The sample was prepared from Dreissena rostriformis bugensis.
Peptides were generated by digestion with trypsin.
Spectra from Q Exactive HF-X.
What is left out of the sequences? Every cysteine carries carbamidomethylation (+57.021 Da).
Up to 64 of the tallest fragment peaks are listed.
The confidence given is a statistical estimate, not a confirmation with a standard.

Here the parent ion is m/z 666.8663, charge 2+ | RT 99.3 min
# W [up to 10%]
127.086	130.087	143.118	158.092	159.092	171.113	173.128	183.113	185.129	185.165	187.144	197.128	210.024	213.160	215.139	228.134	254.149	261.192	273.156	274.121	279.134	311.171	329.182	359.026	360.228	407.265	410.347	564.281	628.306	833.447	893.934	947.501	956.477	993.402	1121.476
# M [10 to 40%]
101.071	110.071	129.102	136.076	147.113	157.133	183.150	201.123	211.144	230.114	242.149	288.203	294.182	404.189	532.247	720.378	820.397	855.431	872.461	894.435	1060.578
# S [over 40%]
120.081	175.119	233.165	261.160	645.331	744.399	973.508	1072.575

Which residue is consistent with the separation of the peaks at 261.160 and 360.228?
The gap equals 99.068 and corresponds to valine (V), which has a residue mass of 99.068.

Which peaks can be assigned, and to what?
261.160,b2
233.165,a2
973.508,y8
120.081,immonium F
645.331,y5
175.119,y1
744.399,y6
1072.575,y9
872.461,y7
532.247,y4
230.114,internal TQ
201.123,internal VT
101.071,immonium Q
404.189,y3
242.149,internal LQ
855.431,y7-NH3
329.182,internal VTQ
360.228,b3
185.165,internal LV-CO
311.171,internal VTQ-H2O
173.128,internal VT-CO
628.306,y5-NH3
183.113,internal VT-H2O
213.160,internal LV
956.477,y8-NH3
228.134,internal QV
158.092,y1-NH3

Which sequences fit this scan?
{"FLVTQVLQNDR": "99%"}

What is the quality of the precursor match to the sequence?
Calculation gives m/z 666.8672, hence an error of -1.3 ppm.